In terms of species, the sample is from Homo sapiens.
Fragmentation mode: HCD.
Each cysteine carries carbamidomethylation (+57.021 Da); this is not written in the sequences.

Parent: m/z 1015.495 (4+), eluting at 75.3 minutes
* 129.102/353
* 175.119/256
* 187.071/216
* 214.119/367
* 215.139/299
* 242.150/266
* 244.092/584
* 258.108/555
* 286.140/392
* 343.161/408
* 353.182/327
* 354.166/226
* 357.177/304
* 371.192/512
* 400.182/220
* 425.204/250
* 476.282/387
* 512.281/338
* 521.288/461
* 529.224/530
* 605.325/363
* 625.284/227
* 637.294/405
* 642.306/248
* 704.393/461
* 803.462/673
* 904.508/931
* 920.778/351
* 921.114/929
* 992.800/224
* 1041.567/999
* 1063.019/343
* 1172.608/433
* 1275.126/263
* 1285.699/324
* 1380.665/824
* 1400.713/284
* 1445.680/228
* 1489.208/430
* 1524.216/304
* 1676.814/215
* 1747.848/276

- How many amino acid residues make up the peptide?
  Its length is 36 residues.

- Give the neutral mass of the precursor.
  M = (m/z − 1.00728) × 4 = 4057.951 Da.

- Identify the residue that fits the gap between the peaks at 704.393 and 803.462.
  The step is 99.069; valine (V) has residue mass 99.068 and matches it.

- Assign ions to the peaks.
  1041.567  y9
904.508  y8
921.114  y24^3+ M+1
1380.665  y24^2+
803.462  y7
244.092  int(NE)
258.108  int(QE)
529.224  b5
371.192  int(ELQ)
704.393  y6
521.288  y9^2+
1172.608  y10
343.161  int(VNE)
637.294  int(PDSTHV)
286.140  b3
476.282  y4
214.119  int(VN)
605.325  y5
920.778  y24^3+
512.281  y9-H2O^2+
353.182  int(ELQ-H2O)
1285.699  y11
1524.216  y27^2+
357.177  int(NEL)
215.139  int(LT)
1400.713  y12
1747.848  y15
242.150  int(LQ)
175.119  y1
642.306  b6
625.284  b6-NH3
992.800  y26^3+
400.182  b4
187.071  b2
1676.814  y14

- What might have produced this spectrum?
    ADVNELQEIASEPDSTHVYNVAEFDLMHTVVESLTR: high

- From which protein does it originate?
  Collagen alpha-1(XIV) chain (COL14A1, Q05707), residues 297 to 332.

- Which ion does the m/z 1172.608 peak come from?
  The m/z 1172.608 peak is y10, meaning the last 10 residues (MHTVVESLTR), charge 1+.